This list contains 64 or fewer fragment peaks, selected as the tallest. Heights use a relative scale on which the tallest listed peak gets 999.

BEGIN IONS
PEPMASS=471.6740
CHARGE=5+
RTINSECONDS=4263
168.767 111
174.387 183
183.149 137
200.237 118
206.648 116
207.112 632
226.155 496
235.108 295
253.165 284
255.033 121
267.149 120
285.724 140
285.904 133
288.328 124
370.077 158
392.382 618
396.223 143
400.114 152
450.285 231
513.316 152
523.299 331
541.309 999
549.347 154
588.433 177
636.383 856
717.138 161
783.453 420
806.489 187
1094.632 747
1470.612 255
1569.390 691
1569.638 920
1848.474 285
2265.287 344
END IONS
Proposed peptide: IRPSSISFFPKPTIFSVFRK
Assignment confidence: probable, 90%
Elemental formula: C114H176N28O26
Monoisotopic mass: 2353.3311 Da
Matched intensity: 38%
Bonds covered: 6 of 19
Taxon: Schistosoma mansoni
Neutral mass: 2353.334 Da
Order taken from the database: I1-S5, I6-K11, P12-I14, F18-K20
Peak annotations:
y3: 450.29
y4: 549.35
y5: 636.38
y6: 783.45
y9: 1094.63
b5: 541.31
b2-NH3: 253.17
b5-H2O: 523.30
a5: 513.32

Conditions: The biological material was derived from Schistosoma mansoni. Sample conditions: material: esophageal fragment; time: adult, 45 days after mouse infection. Protein cleavage by trypsin.